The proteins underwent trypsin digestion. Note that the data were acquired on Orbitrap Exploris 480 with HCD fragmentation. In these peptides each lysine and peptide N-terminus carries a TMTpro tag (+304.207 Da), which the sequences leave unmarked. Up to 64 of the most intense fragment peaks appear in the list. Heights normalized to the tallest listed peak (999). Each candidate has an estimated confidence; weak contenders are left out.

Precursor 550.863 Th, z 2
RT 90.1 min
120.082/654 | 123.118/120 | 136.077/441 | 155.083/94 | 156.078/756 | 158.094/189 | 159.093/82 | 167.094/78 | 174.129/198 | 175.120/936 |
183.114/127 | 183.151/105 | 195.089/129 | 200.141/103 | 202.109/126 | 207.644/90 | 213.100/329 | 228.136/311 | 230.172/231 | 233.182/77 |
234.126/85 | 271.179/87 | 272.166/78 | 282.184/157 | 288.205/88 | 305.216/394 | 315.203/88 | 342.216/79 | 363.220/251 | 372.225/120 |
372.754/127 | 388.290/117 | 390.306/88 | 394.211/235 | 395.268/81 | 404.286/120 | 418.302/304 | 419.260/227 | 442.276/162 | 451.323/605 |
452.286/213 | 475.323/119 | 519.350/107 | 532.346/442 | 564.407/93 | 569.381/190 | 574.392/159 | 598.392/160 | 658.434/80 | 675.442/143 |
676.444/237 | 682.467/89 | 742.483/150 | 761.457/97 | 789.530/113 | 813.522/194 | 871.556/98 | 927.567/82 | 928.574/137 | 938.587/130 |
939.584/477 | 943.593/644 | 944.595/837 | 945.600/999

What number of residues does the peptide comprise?
Number of residues: 7.

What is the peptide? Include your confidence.
1. NLPLALR | fairly high

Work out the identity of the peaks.
158.09 is y1-NH3+, 175.12 is y1+, 271.18 is y2-NH3+, 288.21 is y2+, 305.22 is whole tag, 342.22 is y3-NH3+, 419.26 is b1+, 532.35 is b2+, 569.38 is y5+, 682.47 is y6+, 742.48 is b4+, 813.52 is b5+

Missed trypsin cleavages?
It has none.

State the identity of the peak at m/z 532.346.
Ion: b2+. m/z: 532.346. Corresponds to the first 2 residues (NL), charge 1+.

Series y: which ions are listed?
y1, y2, y5 and y6.